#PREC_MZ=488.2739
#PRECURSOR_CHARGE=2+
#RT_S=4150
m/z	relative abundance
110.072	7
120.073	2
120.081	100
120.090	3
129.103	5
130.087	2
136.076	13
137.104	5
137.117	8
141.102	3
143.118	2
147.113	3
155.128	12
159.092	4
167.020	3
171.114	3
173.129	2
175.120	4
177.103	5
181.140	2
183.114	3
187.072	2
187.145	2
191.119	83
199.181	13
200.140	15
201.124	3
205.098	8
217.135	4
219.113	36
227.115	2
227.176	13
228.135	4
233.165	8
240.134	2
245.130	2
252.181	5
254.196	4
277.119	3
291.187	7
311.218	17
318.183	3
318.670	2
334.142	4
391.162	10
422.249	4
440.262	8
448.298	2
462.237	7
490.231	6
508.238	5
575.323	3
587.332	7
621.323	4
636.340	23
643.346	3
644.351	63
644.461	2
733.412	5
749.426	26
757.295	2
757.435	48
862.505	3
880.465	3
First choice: AFIGFEGVK(+8)
Confidence in the match: high, 99%
PTMs: a heavy SILAC label on K9
Chemical formula: C41[13C]6H70N8[15N]2O12
Precursor error: +1.6 ppm
Bonds covered: 7 of 8
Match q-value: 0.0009
Taxon: Homo sapiens
Observed mass: 974.533 Da
Stretches of unproven order: A1-F2
Fragment annotation:
* 155.128 = y(1)
* 254.196 = y(2)
* 311.218 = y(3)
* 440.262 = y(4)
* 587.332 = y(5)
* 644.351 = y(6)
* 757.435 = y(7)
* 219.113 = b(2)
* 137.117 = y(1)-H2O
* 422.249 = y(4)-H2O
* 191.119 = a(2)
* 143.118 = int. IG-CO
* 171.114 = int. IG
* 177.103 = int. GF-CO
* 187.072 = int. EG
* 205.098 = int. GF
* 277.119 = int. FE
* 318.183 = int. FIG
* 334.142 = int. GFE
* 391.162 = int. GFEG
* 120.081 = Imm-F

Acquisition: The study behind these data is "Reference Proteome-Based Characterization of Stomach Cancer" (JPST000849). Sampled organism(s): Homo sapiens. Sample conditions: strain: SNU-16; material: cells; health: stomach cancer; fraction: fraction 6. Digested with trypsin. How were the spectra acquired? On Q Exactive, using HCD.